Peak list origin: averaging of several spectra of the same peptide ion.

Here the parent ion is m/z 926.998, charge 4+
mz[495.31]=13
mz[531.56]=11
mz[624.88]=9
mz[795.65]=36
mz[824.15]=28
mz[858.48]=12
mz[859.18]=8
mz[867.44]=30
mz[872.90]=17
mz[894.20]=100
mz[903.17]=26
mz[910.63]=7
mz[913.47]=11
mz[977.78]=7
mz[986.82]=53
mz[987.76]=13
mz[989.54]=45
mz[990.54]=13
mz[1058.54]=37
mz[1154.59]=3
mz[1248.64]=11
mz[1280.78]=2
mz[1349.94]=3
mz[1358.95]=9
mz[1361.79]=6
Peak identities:
| m/z | ion |
|---|---|
| 989.54 | y_7 |
| 495.31 | y_7++ |
| 986.82 | y_17++ |
| 1248.64 | b_11 |
| 624.88 | b_11++ |
| 1361.79 | b_12 |
| 824.15 | b_15++ |
| 867.44 | b_16++ |
| 903.17 | b_17++ |
| 1358.95 | b_26++ |
| 858.48 | b_16-H2O++ |
| 894.20 | b_17-H2O++ |
| 1349.94 | b_26-H2O++ |
| 795.65 | y_5 or y_13++ |
| 1058.54 | y_19++ or b_20++ |
| 990.54 | y_7 isotope |
Likeliest peptide: (itraq8)-ISGVSAEGSGVIVEGSAPITEEAVATPPAADSK(itraq8) [0.60]; alternatively other [0.40]

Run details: Material from Arabidopsis thaliana was analysed. The fragmentation method was CID. Fragments were measured at unit resolution, so match them within 0.5 m/z.